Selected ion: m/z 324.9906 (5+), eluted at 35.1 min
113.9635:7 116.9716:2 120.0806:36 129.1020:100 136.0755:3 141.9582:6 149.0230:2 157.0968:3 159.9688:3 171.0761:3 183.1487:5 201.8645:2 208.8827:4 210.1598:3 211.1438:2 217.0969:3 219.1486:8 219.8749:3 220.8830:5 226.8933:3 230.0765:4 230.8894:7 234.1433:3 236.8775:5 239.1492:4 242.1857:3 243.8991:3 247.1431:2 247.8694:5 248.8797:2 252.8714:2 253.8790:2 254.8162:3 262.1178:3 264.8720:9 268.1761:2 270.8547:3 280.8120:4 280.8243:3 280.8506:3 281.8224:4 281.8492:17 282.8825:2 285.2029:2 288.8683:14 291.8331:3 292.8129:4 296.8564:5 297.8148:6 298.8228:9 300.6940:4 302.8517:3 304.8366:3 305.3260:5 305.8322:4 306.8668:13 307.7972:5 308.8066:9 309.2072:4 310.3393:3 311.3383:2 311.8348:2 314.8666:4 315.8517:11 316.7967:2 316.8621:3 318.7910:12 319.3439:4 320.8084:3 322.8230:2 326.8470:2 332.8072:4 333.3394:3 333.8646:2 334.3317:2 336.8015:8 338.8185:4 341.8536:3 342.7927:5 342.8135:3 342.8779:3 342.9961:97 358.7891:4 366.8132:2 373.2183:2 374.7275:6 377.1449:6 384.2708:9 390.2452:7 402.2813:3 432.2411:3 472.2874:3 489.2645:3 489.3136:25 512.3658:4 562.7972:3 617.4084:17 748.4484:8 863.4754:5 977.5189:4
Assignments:
immonium F	120.0806
a2	129.1020
b2	157.0968
y2	234.1433
a3	242.1857
y5-17^2	300.6940
y5^2	309.2072
y3-17	373.2183
y6^2	374.7275
internal FND	377.1449
internal KVR	384.2708
y3	390.2452
y7^2	432.2411
y4-17	472.2874
y8^2	489.2645
y4	489.3136
internal KVRK	512.3658
y9^2	562.7972
y5	617.4084
y6	748.4484
y7	863.4754
y8	977.5189
Call: GVIKVFNDMKVRKS (very strong)
PTMs: none; Precursor mass error: -0.9 ppm; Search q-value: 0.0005; Source protein: Cofilin-1 (CFL1, P23528); Location: 10-23; Stretches of unproven order: G1-V2, I3-V5, K13-S14

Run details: The analysed material came from Homo sapiens. Conditions of this sample: material: tumor tissue; clinical group: clear cell renal cell carcinoma; extract: HLA class II peptides (Tü39 and L243 immunoprecipitation). The samples were not digested with a protease. Fragmentation was carried out by HCD, with LTQ Orbitrap as the instrument.